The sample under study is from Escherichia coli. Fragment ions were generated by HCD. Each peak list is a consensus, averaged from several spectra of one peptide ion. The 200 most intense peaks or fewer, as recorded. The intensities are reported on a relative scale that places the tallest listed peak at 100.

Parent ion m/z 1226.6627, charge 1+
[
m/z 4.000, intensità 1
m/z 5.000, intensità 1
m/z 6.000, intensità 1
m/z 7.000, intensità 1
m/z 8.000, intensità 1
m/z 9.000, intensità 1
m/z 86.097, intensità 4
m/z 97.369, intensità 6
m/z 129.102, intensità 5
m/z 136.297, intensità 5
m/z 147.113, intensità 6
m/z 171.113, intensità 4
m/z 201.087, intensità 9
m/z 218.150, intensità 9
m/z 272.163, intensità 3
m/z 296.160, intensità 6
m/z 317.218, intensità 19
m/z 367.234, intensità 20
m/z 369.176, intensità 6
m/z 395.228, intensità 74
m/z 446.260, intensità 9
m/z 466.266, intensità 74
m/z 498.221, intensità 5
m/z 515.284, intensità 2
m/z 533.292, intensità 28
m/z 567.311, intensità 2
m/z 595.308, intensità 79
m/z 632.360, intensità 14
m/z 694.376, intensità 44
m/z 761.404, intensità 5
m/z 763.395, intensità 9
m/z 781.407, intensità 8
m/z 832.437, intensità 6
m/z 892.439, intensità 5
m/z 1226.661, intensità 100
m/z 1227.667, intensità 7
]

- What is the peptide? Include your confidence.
  Q(pyro)AIVAEVSEVAK [0.99]

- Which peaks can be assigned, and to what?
    86.097 L/I immonium
  129.102 y1-H2O
  147.113 y1
  171.113 internal VA
  201.087 internal AE
  218.150 y2
  296.160 b3
  317.218 y3
  367.234 a4
  395.228 b4
  446.260 y4
  466.266 b5
  533.292 y5
  567.311 a6
  595.308 b6
  632.360 y6
  694.376 b7
  761.404 y7
  763.395 b8-H2O
  781.407 b8
  832.437 y8
  892.439 b9-H2O
  1226.661 precursor
  1227.667 precursor isotope

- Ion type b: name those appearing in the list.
  b3, b4, b5, b6, b7 and b8.

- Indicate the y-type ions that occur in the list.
  y1, y2, y3, y4, y5, y6, y7 and y8.